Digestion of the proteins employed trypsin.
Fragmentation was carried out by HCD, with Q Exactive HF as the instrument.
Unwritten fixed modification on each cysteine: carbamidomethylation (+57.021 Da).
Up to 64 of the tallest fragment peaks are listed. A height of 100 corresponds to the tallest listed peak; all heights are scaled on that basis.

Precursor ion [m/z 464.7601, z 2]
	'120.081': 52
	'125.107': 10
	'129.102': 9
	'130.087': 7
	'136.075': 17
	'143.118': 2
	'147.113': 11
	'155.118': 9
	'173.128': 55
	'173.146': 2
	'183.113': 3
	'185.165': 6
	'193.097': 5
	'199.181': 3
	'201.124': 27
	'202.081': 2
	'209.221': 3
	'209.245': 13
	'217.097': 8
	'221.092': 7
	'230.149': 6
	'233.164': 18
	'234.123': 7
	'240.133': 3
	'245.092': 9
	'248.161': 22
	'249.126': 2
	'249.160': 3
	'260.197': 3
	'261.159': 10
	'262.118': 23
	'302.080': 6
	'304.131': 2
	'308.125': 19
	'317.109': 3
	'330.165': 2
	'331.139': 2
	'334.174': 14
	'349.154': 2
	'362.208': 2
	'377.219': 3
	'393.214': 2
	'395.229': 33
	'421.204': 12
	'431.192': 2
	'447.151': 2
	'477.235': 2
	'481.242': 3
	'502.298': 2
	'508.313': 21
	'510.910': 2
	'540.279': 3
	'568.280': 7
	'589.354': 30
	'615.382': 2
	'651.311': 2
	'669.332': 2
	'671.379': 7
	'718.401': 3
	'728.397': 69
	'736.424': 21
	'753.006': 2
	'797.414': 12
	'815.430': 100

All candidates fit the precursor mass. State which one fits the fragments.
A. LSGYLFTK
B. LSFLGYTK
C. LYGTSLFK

Which one? A, LSGYLFTK.

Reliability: high, 99%
Fragment ions:
815.430 y7
728.397 y6
173.128 a2
120.081 imm. F
395.229 y3
201.124 b2
248.161 y2
508.313 y4
308.125 int SGY
233.164 int LF-CO
136.075 imm. Y
334.174 int GYL
797.414 y7-H2O
421.204 b4
147.113 y1
261.159 int LF
129.102 y1-H2O
130.087 y1-NH3
221.092 int GY
671.379 y5
230.149 a3
193.097 int GY-CO
240.133 b3-H2O
183.113 b2-H2O
377.219 y3-H2O
481.242 int GYLF
393.214 a4
249.126 int FT
362.208 int LFT